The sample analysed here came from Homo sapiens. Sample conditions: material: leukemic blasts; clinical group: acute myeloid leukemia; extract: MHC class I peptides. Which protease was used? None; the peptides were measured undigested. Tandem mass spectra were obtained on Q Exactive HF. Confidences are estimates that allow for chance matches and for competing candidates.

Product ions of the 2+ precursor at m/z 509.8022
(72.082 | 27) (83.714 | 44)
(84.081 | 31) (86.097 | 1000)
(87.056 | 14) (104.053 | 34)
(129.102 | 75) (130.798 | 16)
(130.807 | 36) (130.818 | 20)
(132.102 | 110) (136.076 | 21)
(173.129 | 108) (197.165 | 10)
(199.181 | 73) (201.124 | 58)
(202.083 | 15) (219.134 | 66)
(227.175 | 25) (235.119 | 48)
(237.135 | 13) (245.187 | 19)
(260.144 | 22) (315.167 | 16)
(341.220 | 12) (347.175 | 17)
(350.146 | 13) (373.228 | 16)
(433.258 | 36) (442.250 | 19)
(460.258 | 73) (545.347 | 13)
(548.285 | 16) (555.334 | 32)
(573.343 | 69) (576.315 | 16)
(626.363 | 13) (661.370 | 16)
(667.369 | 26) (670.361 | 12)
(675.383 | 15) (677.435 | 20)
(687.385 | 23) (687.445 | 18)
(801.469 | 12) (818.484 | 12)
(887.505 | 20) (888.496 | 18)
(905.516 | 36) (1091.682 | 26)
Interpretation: ISMKILNSL
How sure: 99%
Close rivals: none close
PTMs: none; Monoisotopic mass: 1017.5893 Da; Error: +0.6 ppm; Intensity explained: 78%; Backbone bonds with an ion: 7 of 8; Precursor neutral mass: 1017.590 Da
Peak annotations:
ion	m/z
imm(K-NH3)	84.081
imm(L/I)	86.097
imm(N)	87.056
imm(M)	104.053
y1	132.102
a2	173.129
IL-CO internal	199.181
b2	201.124
NS internal	202.083
y2	219.134
IL internal	227.175
MK internal	260.144
y3-H2O	315.167
ILN internal	341.220
SMK internal	347.175
MKI internal	373.228
b4-H2O	442.250
b4	460.258
a5	545.347
b5-H2O	555.334
b5	573.343
y6	687.445
y7-NH3	801.469
y7	818.484
b8	887.505
y8-NH3	888.496
y8	905.516